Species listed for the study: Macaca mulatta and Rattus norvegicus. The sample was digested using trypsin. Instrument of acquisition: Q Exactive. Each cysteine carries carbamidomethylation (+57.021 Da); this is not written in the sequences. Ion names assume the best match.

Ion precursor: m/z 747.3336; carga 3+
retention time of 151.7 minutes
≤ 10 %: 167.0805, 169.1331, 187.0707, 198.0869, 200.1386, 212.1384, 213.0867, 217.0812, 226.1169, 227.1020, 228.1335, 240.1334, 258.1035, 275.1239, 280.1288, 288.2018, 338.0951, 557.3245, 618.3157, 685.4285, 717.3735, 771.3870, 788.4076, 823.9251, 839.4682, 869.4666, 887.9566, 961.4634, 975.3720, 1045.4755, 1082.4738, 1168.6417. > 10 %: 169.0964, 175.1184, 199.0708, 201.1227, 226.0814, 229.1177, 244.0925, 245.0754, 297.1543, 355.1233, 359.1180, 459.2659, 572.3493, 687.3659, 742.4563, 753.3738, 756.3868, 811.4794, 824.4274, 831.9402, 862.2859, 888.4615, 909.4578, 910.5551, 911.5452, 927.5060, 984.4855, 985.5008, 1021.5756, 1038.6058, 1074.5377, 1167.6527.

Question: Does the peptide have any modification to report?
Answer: The answer is yes: phosphorylation on S12.

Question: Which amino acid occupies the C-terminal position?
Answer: R, arginine.

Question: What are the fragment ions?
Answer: 175.1184 is y1; 200.1386 is int(NL-28); 217.0812 is int(DE-28); 226.0814 is b2-18; 228.1335 is int(NL); 244.0925 is b2; 245.0754 is int(DE); 288.2018 is y2; 355.1233 is b3-18; 359.1180 is int(DEN); 459.2659 is y4; 572.3493 is y5; 685.4285 is y6; 742.4563 is y7; 811.4794 is y8-98; 862.2859 is b7; 909.4578 is y8; 975.3720 is b8; 1038.6058 is y10-98; 1167.6527 is y11-98

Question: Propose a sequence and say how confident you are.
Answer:
1) ENEMDENLEQVS(+79.97)GIIGNLR, probability 0.99

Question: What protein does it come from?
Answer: Synaptosomal-associated protein 25 (SNAP25, P60877, Macaca mulatta), residues 143 to 161 (shared; other genes: 1).

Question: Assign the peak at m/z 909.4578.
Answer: The ion observed at m/z 909.4578 is y8. It represents the last 8 residues (SGIIGNLR), charge 1+.

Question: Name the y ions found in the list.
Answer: y1, y2, y4, y5, y6, y7 and y8.